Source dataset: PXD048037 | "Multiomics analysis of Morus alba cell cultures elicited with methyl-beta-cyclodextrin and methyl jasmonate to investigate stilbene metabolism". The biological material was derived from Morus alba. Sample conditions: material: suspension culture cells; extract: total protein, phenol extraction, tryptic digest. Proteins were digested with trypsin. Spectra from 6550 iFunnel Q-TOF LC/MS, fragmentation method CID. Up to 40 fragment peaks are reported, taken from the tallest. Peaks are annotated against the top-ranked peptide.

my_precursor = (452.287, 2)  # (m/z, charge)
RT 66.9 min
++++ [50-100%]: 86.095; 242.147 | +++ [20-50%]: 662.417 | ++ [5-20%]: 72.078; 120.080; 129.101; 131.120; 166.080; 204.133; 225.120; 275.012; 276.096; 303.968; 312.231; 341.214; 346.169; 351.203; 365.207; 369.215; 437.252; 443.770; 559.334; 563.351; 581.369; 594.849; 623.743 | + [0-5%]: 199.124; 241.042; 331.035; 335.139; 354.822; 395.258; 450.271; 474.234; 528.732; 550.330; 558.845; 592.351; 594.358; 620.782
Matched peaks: 72.078 -> imm(V), 86.095 -> imm(L/I), 120.080 -> imm(F), 129.101 -> y1-H2O, 204.133 -> y2, 225.120 -> b2-NH3, 242.147 -> b2, 341.214 -> b3, 351.203 -> y3, 443.770 -> precursor-NH3++, 450.271 -> y4, 563.351 -> y5, 662.417 -> y6
Proposed sequence: LQVLVFGK
Probability: 0.99
Lower-ranked matches: -
Modified residues: none | Molecular formula: C44H74N10O10 | Matched intensity: 64% | Protein: ADP/ATP translocase (L484_015275, W9RQZ1) | Position in protein: 374-381 | Precursor neutral mass: 902.559 Da | Order not fixed by the main ion series: L1-Q2, G7-K8